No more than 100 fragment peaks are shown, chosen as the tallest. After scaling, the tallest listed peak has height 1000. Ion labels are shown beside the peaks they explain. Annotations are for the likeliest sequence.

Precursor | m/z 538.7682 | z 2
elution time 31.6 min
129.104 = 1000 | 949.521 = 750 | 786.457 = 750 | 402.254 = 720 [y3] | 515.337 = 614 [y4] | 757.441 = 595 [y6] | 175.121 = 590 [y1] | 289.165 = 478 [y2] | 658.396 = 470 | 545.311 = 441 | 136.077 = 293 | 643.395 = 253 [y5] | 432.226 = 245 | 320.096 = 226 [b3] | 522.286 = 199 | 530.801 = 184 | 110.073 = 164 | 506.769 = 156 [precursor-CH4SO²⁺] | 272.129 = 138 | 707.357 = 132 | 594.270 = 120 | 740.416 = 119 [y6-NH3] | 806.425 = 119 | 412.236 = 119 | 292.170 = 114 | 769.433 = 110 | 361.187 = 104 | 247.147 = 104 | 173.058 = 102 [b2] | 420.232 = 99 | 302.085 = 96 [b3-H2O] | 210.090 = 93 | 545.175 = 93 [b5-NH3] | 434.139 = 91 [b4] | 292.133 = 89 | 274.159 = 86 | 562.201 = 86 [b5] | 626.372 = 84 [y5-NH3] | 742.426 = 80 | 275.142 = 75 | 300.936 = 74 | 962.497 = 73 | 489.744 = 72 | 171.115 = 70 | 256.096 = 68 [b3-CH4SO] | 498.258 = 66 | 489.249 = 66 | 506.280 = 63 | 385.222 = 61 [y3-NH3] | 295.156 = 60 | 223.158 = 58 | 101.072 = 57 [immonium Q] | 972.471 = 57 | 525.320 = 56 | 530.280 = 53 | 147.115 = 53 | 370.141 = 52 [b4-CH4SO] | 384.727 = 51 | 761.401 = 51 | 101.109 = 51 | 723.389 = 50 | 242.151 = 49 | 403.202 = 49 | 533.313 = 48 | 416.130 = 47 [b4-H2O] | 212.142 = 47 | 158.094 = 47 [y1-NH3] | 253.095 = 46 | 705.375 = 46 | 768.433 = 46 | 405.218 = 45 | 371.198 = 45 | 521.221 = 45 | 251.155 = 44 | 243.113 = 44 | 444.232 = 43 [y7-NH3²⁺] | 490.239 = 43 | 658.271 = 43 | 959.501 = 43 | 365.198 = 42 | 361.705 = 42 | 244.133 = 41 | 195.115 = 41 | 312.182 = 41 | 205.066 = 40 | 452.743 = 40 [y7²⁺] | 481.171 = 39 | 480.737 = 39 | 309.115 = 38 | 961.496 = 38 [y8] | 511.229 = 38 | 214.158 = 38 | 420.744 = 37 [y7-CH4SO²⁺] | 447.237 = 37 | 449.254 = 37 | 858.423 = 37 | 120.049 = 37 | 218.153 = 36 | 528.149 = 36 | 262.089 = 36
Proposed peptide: DGM[+15.9949]NQILNR [confident, 99%]
Modified residues: oxidation on M3
Chemical formula: C42H73N15O16S
Theoretical neutral mass: 1075.5080 Da
Precursor mass error: +12.8 ppm
Bond coverage: 8 of 8
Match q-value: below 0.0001
From protein: Asp23/Gls24 family envelope stress response protein (KII88_03835, A0AB35FZB4)
Protein's organism: Leuconostoc gelidum
Measured neutral mass: 1075.522 Da
Residues the ladder does not order: none
Likely co-fragmented peptide: KYQIIAGER, charge 2, m/z 539.31; its peaks: b2 292.17; y3 361.19; b3 420.23; y4 432.23; b4 533.31; y5 545.31; y6 658.40; y7 786.46; y8 949.52

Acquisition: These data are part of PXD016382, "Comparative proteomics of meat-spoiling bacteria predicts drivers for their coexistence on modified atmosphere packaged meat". The sample: material: bacterial cells; medium: meat simulation medium; time: exponential growth phase. Enzymatic digestion was performed using trypsin. Spectra were recorded on Q Exactive HF-X using HCD fragmentation.